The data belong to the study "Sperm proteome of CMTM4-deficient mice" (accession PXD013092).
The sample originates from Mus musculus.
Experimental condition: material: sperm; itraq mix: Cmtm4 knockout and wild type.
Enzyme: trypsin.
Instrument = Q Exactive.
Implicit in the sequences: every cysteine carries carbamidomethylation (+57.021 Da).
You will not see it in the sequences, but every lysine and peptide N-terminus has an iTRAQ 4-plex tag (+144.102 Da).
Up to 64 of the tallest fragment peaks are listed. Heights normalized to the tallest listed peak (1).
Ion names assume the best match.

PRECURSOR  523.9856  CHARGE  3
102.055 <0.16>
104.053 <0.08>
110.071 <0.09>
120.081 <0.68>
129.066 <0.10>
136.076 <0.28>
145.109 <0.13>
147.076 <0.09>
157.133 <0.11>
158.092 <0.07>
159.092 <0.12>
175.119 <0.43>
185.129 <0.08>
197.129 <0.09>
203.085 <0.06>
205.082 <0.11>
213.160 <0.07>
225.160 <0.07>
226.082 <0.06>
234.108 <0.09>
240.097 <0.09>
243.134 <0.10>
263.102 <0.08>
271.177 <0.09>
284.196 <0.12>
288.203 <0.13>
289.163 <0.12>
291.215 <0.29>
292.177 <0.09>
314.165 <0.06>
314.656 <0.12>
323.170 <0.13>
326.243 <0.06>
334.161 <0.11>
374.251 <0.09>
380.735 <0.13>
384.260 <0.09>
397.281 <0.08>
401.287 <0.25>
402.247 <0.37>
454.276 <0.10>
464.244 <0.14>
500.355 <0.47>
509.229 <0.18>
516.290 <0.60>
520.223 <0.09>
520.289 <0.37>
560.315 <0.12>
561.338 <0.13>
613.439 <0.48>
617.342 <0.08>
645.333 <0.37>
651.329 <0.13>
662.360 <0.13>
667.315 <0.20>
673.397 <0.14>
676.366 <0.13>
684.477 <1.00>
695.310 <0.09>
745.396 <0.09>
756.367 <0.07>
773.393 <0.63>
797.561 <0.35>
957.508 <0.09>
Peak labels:
m/z 175.119: y1+
m/z 288.203: y2+
m/z 401.287: y3+
m/z 500.355: y4+
m/z 613.439: y5+
m/z 684.477: y6+
m/z 797.561: y7+
m/z 289.163: b2+
m/z 402.247: b3+
m/z 516.290: b4+
m/z 645.333: b5+
m/z 773.393: b6+
m/z 957.508: b8+
m/z 158.092: y1-NH3+
m/z 271.177: y2-NH3+
m/z 384.260: y3-NH3+
m/z 756.367: b6-NH3+
m/z 374.251: a3+
m/z 617.342: a5+
m/z 745.396: a6+
m/z 157.133: int(IA-CO)
m/z 185.129: int(IA)
m/z 213.160: int(LV)
m/z 284.196: int(ALV)
m/z 326.243: int(LVL)
m/z 397.281: int(IALV)
m/z 102.055: imm. E
m/z 145.109: intact tag
Best hit: GSLNEQIALVLIR - 99%
PTMs: only the fixed ones; Theoretical neutral mass: 1568.9372 Da; Error: -1.4 ppm; Explained intensity: 57%; Bond coverage: 11 of 12